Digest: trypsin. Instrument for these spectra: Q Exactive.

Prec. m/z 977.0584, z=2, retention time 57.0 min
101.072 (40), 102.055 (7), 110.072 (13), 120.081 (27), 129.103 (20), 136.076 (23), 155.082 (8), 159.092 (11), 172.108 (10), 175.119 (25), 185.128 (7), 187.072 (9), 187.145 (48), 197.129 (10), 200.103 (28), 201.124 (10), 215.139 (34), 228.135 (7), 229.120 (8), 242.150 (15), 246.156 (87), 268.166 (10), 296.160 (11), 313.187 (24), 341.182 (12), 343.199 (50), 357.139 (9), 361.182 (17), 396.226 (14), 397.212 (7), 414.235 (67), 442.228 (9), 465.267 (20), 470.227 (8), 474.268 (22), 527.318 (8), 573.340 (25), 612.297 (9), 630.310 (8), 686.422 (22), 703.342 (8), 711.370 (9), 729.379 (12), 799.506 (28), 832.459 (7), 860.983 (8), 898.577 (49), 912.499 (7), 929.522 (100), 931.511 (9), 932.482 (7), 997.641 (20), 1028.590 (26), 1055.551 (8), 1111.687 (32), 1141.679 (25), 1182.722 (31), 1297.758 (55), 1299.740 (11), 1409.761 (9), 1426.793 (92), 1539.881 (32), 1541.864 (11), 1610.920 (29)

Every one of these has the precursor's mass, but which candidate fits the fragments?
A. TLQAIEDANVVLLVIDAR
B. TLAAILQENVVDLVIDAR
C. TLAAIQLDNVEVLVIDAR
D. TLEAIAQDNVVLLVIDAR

TLQAIEDANVVLLVIDAR, choice A. b and y ion matches: 20 for A, 7 for B, 7 for C and 12 for D.

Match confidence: 0.99
Labelled peaks: immonium Q = 101.072, immonium E = 102.055, internal-QA-CO = 172.108, y1 = 175.119, internal-AI = 185.128, internal-DA = 187.072, a2 = 187.145, b2-H2O = 197.129, internal-QA = 200.103, internal-ID-CO = 201.124, b2 = 215.139, internal-ID = 229.120, internal-LQ = 242.150, y2 = 246.156, internal-LQA = 313.187, b3 = 343.199, y3 = 361.182, b4-H2O = 396.226, b4-NH3 = 397.212, b4 = 414.235, internal-QAIE = 442.228, y4 = 474.268, b5 = 527.318, y5 = 573.340, y6 = 686.422, y7 = 799.506, y16-H2O^2 = 860.983, y8 = 898.577, y9 = 997.641, b10 = 1055.551, y10 = 1111.687, y11 = 1182.722, y12 = 1297.758, y13-NH3 = 1409.761, y13 = 1426.793, y14 = 1539.881, y15 = 1610.920